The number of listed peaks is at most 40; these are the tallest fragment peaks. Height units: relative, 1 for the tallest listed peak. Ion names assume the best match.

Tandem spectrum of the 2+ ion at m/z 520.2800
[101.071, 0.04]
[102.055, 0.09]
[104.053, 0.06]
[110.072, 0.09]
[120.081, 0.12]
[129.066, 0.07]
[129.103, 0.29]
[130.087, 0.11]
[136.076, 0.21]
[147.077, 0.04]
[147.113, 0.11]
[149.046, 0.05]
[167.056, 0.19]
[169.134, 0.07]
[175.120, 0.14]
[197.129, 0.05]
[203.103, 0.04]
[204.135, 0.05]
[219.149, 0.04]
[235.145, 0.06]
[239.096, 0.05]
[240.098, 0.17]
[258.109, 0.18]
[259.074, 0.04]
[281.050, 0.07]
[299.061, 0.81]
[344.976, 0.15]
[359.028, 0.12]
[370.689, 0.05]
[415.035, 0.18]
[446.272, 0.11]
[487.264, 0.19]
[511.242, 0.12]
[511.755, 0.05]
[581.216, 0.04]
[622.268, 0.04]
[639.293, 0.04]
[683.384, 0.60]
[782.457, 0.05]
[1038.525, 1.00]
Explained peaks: 175.120 -> y1 | 487.264 -> y4 | 683.384 -> y6 | 782.457 -> y7 | 258.109 -> b2 | 240.098 -> b2-H2O | 102.055 -> a1 | 101.071 -> imm(Q)
Interpretation: EQVPVPSQR, 99%
Modifications: none
Precursor error: -0.3 ppm
Matched intensity: 25%
Bond coverage: 4 of 8
Protein: Membrane-trafficking protein (Tb09.211.1330, Q38E22)
Taxon: Trypanosoma brucei

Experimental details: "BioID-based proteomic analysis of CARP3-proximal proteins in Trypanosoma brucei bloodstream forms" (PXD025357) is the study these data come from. This one is from Trypanosoma brucei. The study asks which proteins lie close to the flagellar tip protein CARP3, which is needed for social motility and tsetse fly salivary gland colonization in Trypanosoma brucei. Sample conditions: material: cells; time: bloodstream form. Protease for the digest: trypsin. The data come from Q Exactive. Where isotope peaks gave a fragment's charge, it was converted to its singly charged m/z.